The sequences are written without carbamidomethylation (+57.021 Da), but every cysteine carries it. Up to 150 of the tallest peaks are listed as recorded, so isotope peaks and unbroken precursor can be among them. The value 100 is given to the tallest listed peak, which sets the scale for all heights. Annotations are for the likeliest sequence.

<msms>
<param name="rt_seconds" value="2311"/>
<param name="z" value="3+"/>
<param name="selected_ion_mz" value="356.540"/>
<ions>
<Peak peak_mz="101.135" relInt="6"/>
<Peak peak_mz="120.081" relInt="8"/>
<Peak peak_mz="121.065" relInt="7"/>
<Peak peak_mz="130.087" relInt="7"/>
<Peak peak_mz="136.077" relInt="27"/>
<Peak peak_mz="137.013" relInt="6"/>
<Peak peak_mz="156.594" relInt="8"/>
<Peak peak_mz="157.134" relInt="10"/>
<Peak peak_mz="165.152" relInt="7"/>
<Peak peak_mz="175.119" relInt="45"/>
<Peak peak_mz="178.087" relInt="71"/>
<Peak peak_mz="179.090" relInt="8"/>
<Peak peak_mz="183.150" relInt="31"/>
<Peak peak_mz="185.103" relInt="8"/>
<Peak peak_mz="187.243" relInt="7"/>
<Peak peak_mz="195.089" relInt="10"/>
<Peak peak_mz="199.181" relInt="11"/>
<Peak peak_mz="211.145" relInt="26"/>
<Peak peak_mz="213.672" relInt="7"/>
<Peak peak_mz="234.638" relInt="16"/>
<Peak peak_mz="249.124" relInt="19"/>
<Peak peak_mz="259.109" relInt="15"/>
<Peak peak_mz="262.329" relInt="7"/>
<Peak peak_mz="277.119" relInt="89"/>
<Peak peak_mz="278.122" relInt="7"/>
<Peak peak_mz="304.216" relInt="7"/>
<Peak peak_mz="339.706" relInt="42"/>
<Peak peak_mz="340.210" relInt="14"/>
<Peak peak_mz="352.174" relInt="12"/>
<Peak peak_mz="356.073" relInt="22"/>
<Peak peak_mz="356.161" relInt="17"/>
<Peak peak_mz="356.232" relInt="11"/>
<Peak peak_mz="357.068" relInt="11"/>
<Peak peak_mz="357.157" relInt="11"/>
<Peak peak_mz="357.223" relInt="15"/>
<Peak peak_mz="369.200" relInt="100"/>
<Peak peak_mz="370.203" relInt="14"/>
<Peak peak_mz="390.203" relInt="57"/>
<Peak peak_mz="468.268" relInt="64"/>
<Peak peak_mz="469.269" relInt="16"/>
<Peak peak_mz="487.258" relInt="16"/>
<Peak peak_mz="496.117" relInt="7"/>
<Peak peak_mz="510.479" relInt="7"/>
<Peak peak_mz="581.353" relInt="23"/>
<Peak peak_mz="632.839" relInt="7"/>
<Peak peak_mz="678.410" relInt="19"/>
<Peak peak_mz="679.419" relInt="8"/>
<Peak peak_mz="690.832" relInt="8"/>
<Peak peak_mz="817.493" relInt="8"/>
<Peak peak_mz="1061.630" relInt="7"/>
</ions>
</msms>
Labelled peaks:
175.12 y(1)
156.59 y(2)^2
369.20 y(3)
185.10 y(3)^2
468.27 y(4)
234.64 y(4)^2
581.35 y(5)
678.41 y(6)
339.71 y(6)^2
277.12 b(2)
390.20 b(3)
487.26 b(4)
352.17 y(3)-NH3
259.11 b(2)-H2O
178.09 a(1)
249.12 a(2)
183.15 LP-CO internal
195.09 GH internal
211.15 LP internal
136.08 Y immonium
179.09 a(1) iso1
278.12 b(2) iso1
340.21 y(6)^2 iso1
370.20 y(3) iso1
469.27 y(4) iso1
679.42 y(6) iso1
Top hit: (+42.01)-YALPLVGHR (0.99)
Mods: acetylation on the N-terminus | Monoisotopic mass: 1066.5924 Da | Matched intensity: 78% | Bonds covered: 7 of 8 | Protein match: Protein disulfide-isomerase A4 (PDIA4, P13667) | Precursor neutral mass: 1066.598 Da | Stretches of unproven order: Y1-A2

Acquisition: The sample was prepared from Homo sapiens. Protease used: trypsin. Fragmentation = HCD.